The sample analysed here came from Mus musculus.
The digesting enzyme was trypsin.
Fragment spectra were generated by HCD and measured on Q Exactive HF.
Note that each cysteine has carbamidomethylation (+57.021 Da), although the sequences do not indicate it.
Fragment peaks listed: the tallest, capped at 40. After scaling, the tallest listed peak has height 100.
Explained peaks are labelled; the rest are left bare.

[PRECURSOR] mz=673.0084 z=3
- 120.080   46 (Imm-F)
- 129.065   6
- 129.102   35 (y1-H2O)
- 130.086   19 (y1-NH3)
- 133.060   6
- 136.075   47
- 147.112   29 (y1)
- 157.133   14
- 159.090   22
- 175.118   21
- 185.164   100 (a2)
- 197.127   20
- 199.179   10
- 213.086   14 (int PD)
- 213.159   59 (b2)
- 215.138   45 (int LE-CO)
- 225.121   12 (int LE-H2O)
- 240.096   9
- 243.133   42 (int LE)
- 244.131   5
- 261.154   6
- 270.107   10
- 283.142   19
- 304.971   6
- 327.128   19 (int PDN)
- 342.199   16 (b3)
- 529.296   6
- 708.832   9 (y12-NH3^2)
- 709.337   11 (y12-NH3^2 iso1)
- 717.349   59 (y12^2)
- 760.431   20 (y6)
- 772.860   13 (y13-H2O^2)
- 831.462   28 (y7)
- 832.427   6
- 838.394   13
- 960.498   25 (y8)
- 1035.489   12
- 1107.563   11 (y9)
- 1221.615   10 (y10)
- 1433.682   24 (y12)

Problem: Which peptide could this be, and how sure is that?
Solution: VLELEPDNFEATNELRK
Reliability: 0.99